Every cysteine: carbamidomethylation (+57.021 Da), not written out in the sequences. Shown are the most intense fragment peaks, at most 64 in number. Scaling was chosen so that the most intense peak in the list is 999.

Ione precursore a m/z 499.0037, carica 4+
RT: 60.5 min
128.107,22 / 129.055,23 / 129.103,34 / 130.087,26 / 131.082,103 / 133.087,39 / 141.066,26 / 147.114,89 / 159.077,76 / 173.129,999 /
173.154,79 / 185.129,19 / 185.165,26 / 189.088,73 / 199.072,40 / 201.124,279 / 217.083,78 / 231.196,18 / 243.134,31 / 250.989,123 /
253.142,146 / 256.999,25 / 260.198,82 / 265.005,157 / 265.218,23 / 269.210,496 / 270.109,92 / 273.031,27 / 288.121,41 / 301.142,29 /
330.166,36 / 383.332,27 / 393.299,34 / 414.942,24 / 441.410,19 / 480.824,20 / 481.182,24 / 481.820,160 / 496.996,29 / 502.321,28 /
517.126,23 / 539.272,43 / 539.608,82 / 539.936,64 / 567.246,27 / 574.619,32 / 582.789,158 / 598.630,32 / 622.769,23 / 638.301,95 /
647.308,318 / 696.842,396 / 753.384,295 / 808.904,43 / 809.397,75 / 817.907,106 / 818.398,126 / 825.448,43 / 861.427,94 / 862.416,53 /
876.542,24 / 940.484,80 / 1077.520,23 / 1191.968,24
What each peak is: 147.114 y1; 260.198 y2; 502.321 y4; 825.448 y7; 940.484 y8; 539.272 y9++; 582.789 y10++; 647.308 y11++; 696.842 y12++; 753.384 y13++; 817.907 y14++; 861.427 y15++; 574.619 y15+++; 201.124 b2; 129.103 y1-H2O; 130.087 y1-NH3; 638.301 y11-H2O++; 808.904 y14-H2O++; 809.397 y14-NH3++; 173.129 a2; 131.082 int(AS-CO); 141.066 int(AS-H2O); 159.077 int(AS); 185.129 int(LA); 189.088 int(SE-CO); 199.072 int(SE-H2O); 217.083 int(SE); 243.134 int(EL); 270.109 int(ASE-H2O); 288.121 int(ASE); 330.166 int(SEL)
Ranked matches:
- SLASELVESHDGHEEIIK (99%)
Chemical formula: C85H137N23O32 | Mass error: +2.9 ppm | Backbone bonds with an ion: 13 of 17 | Species: Homo sapiens | Residues the ladder does not order: S1-L2, G12-E14, E15-I16

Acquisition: Sample from Homo sapiens. Fragmentation method: HCD.